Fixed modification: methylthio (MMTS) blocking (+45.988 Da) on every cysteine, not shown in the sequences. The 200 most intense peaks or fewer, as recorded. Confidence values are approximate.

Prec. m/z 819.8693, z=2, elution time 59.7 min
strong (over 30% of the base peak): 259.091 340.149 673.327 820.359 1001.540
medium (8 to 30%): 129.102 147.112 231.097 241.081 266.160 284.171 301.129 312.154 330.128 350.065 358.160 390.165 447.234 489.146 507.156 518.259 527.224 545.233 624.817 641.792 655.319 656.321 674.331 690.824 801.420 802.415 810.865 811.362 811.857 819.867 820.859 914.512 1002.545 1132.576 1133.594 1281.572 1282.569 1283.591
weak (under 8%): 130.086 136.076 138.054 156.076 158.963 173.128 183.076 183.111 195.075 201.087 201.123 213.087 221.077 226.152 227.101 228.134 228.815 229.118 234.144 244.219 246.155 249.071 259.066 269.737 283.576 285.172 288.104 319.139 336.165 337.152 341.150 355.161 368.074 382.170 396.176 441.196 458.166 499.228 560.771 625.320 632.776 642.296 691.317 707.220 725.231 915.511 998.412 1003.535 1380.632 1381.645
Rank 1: EEVCMSLKPEYHK
Est. probability: 99%
Modified residues: only the fixed ones | Precursor mass error: -0.7 ppm | Share of listed intensity explained: 77% | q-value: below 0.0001 | Species: Homo sapiens | Precursor neutral mass: 1637.724 Da
Annotation: 147.112 [y1], 284.171 [y2], 447.234 [y3], 673.327 [y5], 801.420 [y6], 914.512 [y7], 1001.540 [y8], 1132.576 [y9], 1281.572 [y10], 1380.632 [y11], 690.824 [y11^2], 259.091 [b2], 358.160 [b3], 507.156 [b4], 725.231 [b6], 129.102 [y1-H2O], 130.086 [y1-NH3], 266.160 [y2-H2O], 655.319 [y5-H2O], 632.776 [y10-NH3^2], 241.081 [b2-H2O], 340.149 [b3-H2O], 489.146 [b4-H2O], 707.220 [b6-H2O], 231.097 [a2], 810.865 [precursor-H2O^2], 811.362 [precursor-NH3^2], 819.867 [precursor^2], 173.128 [int SL-CO], 183.111 [int SL-H2O], 201.123 [int SL], 221.077 [int VC-CO], 226.152 [int KP], 227.101 [int PE], 229.118 [int EV], 249.071 [int VC], 301.129 [int YH], 350.065 [int CMS-H2O], 368.074 [int CMS], 390.165 [int PEY], 518.259 [int KPEY], 527.224 [int PEYH], 136.076 [imm. Y], 285.172 [y2 13C], 341.150 [b3-H2O 13C], 656.321 [y5-H2O 13C], 674.331 [y5 13C], 811.857 [precursor-NH3^2 13C], 915.511 [y7 13C], 1002.545 [y8 13C], 1282.569 [y10 13C], 1381.645 [y11 13C]

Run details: The sample comes from Homo sapiens. Sample details: strain: HEK293T; material: cells (anti-FLAG immunoprecipitate); time: 48 h after transfection; extract: glycine eluate, trypsin digest. Peptides were produced with trypsin as the protease. Instrument used: Q Exactive. Fragmentation used: HCD.